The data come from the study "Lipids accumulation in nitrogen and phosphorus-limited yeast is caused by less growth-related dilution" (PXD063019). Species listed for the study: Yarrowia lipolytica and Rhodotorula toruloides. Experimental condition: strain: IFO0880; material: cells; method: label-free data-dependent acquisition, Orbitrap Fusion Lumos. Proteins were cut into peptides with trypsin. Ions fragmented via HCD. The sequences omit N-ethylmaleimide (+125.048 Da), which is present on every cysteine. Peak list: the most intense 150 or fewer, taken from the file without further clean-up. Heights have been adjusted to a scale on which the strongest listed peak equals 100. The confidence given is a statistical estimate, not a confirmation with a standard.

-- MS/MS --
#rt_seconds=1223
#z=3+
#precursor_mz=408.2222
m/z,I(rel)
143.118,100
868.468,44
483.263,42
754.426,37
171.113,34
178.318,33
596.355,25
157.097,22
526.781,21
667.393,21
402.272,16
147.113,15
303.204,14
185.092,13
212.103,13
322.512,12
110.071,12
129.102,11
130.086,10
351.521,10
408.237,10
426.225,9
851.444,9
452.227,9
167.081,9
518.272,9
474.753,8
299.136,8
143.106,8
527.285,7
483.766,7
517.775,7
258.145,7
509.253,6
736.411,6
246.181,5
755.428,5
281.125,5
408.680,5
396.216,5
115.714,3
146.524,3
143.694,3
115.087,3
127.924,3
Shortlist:
1) AVSPNSAGHVGVK 99%
Modifications: none; Molecular formula: C52H87N17O17; Error: -1.5 ppm; Bond coverage: 10 of 12; Observed mass: 1221.645 Da; Order taken from the database: A1-V2, G8-H9
Assigned peaks: imm(H) at 110.071, y(1)-H2O at 129.102, y(1)-NH3 at 130.086, a(2) at 143.118, y(1) at 147.113, internal VG at 157.097, internal SP-H2O at 167.081, b(2) at 171.113, internal SP at 185.092, internal PN at 212.103, y(2) at 246.181, b(3) at 258.145, internal SPN-H2O at 281.125, internal SPN at 299.136, y(3) at 303.204, y(10) 3+ at 322.512, y(11) 3+ at 351.521, y(4) at 402.272, y(9)-NH3 2+ at 426.225, b(10)-NH3 2+ at 452.227, y(10)-NH3 2+ at 474.753, y(10) 2+ at 483.263, y(10) 2+ 13C at 483.766, y(11)-H2O 2+ at 517.775, y(11)-NH3 2+ at 518.272, y(11) 2+ at 526.781, y(11) 2+ 13C at 527.285, y(6) at 596.355, y(7) at 667.393, y(8)-H2O at 736.411, y(8) at 754.426, y(8) 13C at 755.428, y(9)-NH3 at 851.444, y(9) at 868.468